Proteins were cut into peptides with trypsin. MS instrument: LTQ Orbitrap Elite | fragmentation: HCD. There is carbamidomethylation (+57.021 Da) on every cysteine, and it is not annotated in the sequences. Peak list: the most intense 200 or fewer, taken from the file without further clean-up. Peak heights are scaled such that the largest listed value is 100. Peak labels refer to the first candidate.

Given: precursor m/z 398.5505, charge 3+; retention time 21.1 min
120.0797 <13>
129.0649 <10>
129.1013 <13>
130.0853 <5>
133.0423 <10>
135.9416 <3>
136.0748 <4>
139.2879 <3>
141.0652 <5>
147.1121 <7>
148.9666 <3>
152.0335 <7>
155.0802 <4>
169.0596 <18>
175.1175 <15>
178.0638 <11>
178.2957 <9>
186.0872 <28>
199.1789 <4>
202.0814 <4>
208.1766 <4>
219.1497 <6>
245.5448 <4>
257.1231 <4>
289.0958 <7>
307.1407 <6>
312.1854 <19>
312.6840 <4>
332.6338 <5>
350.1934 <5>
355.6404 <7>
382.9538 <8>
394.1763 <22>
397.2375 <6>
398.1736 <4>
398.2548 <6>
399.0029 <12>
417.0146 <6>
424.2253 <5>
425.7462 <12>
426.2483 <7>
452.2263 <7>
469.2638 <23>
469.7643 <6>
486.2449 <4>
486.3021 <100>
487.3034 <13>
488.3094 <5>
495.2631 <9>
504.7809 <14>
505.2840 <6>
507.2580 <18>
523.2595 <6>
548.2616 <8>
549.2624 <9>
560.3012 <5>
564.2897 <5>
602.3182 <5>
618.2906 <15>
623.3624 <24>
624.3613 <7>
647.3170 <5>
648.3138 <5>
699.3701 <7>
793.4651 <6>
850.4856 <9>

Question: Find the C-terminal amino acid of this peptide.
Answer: R, arginine.

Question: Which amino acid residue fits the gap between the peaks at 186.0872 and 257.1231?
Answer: Measured gap 71.0359 versus residue mass 71.0371: a match to alanine (A).

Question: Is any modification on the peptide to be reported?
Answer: No, none.

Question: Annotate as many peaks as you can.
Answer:
* 486.3021 = y4
* 186.0872 = b2
* 623.3624 = y5
* 469.2638 = y9^2
* 312.1854 = y5^2
* 169.0596 = b2-17
* 175.1175 = y1
* 504.7809 = y10^2
* 487.3034 = y4 isotope
* 425.7462 = y8^2
* 850.4856 = y8
* 426.2483 = y8^2 isotope
* 624.3613 = y5 isotope
* 469.7643 = y9^2 isotope
* 505.2840 = y10^2 isotope
* 793.4651 = y7
* 560.3012 = y11-17^2
* 488.3094 = y4 2nd isotope
* 202.0814 = internal SGG
* 257.1231 = b3
* 312.6840 = y5^2 isotope

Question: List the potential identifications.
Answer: {"GQASGGLHPITR": "high, 99%"}